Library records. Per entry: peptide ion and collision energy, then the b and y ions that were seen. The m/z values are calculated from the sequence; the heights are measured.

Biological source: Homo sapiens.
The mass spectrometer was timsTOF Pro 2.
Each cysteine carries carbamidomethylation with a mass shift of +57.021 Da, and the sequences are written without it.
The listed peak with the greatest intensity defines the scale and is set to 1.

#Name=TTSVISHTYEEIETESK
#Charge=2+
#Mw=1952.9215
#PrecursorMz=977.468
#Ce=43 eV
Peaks
389.203/0.768[b4] 464.235/0.821[y4] 502.287/0.857[b5] 589.319/1.000[b6] 593.278/0.530[y5] 835.404/0.494[y7] 1127.510/0.440[y9]

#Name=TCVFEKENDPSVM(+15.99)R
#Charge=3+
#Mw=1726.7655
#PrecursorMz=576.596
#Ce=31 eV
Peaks
262.086/0.208[b2] 303.157/0.158[y5++] 322.154/0.077[y2] 361.154/0.196[b3] 421.223/0.125[y3] 504.726/0.091[b8++] 508.222/0.059[b4] 508.255/0.307[y4] 546.261/0.180[y9++] 562.240/0.116[b9++]
605.308/1.000[y5] 610.766/0.125[b10++] 610.782/0.170[y10++] 637.265/0.091[b5] 654.282/0.071[b11++] 684.317/0.577[y11++] 720.334/0.097[y6] 733.851/0.804[y12++] 765.360/0.084[b6] 813.866/0.133[y13++]
834.377/0.297[y7] 894.403/0.061[b7] 963.420/0.211[y8] 1008.445/0.084[b8] 1091.515/0.042[y9] 1123.472/0.074[b9] 1220.525/0.056[b10] 1220.558/0.046[y10]

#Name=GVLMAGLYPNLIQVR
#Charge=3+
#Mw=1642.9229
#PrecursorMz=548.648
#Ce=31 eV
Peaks
402.246/1.000[y3] 501.790/0.769[y8++] 515.330/0.575[y4] 628.414/0.490[y5] 642.364/0.514[b7] 742.457/0.300[y6] 805.428/0.583[b8] 839.510/0.603[y7] 1002.573/0.461[y8]

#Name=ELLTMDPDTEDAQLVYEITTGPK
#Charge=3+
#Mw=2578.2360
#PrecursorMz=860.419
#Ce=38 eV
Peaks
243.134/0.481[b2] 402.235/0.711[y4] 454.740/0.613[y8++] 457.266/0.376[b4] 503.282/0.428[y5] 588.306/0.711[b5] 703.333/1.000[b6] 745.409/0.481[y7] 890.436/0.233[y16++] 908.472/0.258[y8]
996.476/0.425[y18++] 1007.541/0.275[y9] 1120.625/0.185[y10] 1145.503/0.265[b10] 1260.530/0.307[b11] 1459.626/0.359[b13]

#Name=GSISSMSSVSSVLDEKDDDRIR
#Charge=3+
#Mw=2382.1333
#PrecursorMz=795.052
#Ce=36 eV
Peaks
345.177/0.700[b4] 432.209/0.286[b5] 523.765/0.971[y8++] 563.249/0.671[b6] 637.820/0.200[y10++] 730.871/0.267[y12++] 774.387/0.500[y13++] 789.385/0.719[y6] 867.437/0.519[y15++] 910.953/1.000[y16++]
976.473/0.505[y17++] 1019.989/0.919[y18++] 1063.505/0.548[y19++] 1274.634/0.657[y10]